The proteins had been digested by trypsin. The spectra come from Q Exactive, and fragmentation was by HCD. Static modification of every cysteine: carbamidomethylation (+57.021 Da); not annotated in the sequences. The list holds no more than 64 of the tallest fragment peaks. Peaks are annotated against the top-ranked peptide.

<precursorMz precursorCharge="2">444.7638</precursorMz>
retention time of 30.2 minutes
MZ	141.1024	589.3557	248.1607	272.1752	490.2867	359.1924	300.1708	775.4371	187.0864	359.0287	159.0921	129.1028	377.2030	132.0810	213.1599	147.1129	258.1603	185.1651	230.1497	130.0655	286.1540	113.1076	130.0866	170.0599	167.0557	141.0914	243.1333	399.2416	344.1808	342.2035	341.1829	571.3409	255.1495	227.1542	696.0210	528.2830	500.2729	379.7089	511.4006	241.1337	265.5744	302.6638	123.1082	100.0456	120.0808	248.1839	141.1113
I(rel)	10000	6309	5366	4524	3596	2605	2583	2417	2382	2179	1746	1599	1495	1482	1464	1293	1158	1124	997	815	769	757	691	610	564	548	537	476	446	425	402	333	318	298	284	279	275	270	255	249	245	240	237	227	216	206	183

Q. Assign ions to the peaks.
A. y1 = 147.1129, y2 = 248.1607, y3 = 377.2030, y4 = 490.2867, y5 = 589.3557, y6 = 775.4371, b2 = 300.1708, b3 = 399.2416, y1-H2O = 129.1028, y1-NH3 = 130.0866, y2-H2O = 230.1497, y3-H2O = 359.1924, y5-H2O = 571.3409, y6-NH3(2+) = 379.7089, a2 = 272.1752, int(VL-CO) = 185.1651, int(VL) = 213.1599, int(LE) = 243.1333, int(WV-CO) = 258.1603, int(WV) = 286.1540, int(VLE) = 342.2035, int(LET) = 344.1808, int(WVLE) = 528.2830, W immonium = 159.0921

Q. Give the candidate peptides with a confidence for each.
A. LWVLETK - confident